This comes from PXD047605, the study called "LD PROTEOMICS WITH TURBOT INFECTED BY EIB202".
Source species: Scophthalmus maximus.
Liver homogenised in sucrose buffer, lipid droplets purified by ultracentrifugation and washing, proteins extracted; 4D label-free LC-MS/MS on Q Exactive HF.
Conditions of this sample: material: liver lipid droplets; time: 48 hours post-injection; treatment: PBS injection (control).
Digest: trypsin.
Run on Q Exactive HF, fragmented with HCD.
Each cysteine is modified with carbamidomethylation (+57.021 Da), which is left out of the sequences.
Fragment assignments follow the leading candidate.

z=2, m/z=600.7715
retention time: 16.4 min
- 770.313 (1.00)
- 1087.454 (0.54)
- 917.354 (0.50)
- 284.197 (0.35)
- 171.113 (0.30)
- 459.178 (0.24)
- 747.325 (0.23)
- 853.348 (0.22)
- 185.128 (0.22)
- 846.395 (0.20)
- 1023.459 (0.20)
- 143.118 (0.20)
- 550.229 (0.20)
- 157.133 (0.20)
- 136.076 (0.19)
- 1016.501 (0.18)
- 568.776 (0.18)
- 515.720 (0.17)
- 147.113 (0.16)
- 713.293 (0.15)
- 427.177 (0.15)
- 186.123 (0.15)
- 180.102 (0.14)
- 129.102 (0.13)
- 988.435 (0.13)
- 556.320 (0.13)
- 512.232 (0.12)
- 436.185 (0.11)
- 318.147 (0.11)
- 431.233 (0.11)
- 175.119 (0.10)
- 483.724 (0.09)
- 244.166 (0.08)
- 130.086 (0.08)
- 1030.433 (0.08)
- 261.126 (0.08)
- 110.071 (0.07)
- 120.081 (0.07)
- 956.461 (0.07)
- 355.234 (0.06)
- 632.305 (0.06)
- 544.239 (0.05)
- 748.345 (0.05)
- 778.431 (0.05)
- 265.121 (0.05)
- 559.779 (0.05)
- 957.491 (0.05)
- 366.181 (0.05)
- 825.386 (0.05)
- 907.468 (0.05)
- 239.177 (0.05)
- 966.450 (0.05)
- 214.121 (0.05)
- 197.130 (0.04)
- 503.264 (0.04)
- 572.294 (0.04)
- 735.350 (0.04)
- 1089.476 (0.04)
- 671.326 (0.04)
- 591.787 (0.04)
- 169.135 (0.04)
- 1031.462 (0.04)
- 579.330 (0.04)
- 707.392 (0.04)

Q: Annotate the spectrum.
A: 147.113 [y_1], 436.185 [y_3], 550.229 [y_4], 713.293 [y_5], 770.313 [y_6], 917.354 [y_7], 459.178 [y_7^2], 1030.433 [y_8], 515.720 [y_8^2], 1087.454 [y_9], 171.113 [b_2], 284.197 [b_3], 431.233 [b_4], 129.102 [y_1-H2O], 130.086 [y_1-NH3], 853.348 [y_7-CH4SO], 427.177 [y_7-CH4SO^2], 483.724 [y_8-CH4SO^2], 1023.459 [y_9-CH4SO], 143.118 [a_2], 568.776 [p-CH4SO^2], 261.126 [internal LM[+15.9949]], 318.147 [internal GLM[+15.9949]], 136.076 [imm(Y)]

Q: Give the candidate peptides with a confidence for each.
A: {"IGLM[+15.9949]GYNCEK": 0.99}

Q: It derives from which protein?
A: Alanine--glyoxylate aminotransferase (SMAX5B_005787, A0A2U9BJZ0), residues 418 to 427; it is shared, with other genes numbering 1.